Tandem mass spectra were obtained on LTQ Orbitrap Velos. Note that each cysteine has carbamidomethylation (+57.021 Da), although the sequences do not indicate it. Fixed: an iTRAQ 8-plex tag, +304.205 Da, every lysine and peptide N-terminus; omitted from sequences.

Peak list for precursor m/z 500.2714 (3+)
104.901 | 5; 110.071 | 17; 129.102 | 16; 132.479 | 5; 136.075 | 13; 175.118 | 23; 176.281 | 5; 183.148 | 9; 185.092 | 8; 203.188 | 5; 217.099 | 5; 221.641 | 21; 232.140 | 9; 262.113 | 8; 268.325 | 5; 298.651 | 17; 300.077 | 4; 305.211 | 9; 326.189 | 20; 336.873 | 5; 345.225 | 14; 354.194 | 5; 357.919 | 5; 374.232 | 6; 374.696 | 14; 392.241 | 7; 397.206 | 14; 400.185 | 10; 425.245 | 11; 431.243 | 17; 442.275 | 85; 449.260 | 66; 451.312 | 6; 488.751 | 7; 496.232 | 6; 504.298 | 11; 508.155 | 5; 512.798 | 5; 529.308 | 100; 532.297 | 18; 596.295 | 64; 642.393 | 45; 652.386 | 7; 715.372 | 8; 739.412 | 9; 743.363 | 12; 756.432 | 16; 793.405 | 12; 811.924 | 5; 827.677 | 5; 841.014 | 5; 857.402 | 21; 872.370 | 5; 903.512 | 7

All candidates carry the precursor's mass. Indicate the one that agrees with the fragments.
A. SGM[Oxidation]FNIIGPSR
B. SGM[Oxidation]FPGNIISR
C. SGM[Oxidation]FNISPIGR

SGM[Oxidation]FNISPIGR, option C. Matched b and y ions stand at 10 for A, 7 for B and 14 for C.

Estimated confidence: 99%
Peaks accounted for:
529.308	y5
442.275	y4
449.260	b2
596.295	b3
642.393	y6
175.118	y1
221.641	y4++
857.402	b5
532.297	b3-CH4SO
431.243	b2-H2O
756.432	y7
345.225	y3
793.405	b5-CH4SO
743.363	b4
425.245	y4-NH3
232.140	y2
739.412	y7-NH3
305.211	cleaved tag
262.113	int(FN)
185.092	int(SP)
715.372	a4
392.241	b1
903.512	y8